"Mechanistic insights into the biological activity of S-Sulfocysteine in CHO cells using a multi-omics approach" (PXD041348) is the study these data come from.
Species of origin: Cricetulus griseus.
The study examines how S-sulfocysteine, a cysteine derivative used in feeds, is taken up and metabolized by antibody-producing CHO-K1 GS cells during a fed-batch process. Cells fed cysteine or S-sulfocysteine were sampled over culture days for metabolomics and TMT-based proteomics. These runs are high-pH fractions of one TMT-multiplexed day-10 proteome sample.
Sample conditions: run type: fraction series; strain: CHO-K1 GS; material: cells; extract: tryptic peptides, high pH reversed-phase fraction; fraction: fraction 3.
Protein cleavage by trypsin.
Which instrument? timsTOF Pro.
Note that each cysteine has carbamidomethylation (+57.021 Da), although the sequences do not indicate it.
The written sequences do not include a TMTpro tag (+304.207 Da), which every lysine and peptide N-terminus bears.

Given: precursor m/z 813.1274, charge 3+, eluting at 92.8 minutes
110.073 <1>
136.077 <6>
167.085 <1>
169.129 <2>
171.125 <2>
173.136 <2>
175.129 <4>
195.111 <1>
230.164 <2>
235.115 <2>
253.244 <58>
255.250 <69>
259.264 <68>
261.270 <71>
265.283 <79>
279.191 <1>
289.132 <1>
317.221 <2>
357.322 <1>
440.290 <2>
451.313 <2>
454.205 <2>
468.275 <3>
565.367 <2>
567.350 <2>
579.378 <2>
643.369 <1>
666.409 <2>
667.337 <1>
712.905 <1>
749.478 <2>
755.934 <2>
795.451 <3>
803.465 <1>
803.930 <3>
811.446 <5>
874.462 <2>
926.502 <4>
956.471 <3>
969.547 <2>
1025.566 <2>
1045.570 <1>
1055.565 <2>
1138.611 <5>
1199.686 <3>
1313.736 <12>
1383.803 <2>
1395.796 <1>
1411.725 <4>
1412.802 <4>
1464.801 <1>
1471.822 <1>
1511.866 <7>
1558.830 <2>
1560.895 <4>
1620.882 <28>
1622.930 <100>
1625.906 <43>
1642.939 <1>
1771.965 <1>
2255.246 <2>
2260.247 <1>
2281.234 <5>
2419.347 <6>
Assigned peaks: 451.313: y1, 565.367: y2, 666.409: y3, 795.451: y4, 926.502: y5, 1025.566: y6, 1199.686: b5, 1313.736: b6, 1395.796: b7-NH3, 1412.802: b7, 1511.866: b8, 1625.906: b9-NH3, 1642.939: b9, 1771.965: b10
Leading candidate: KTETMNVVMETNK
Probability: 0.90
Mods: only the fixed ones
Calculated mass: 2436.3538 Da
Mass error: +2.7 ppm
Intensity explained: 13%
Bond coverage: 8 of 12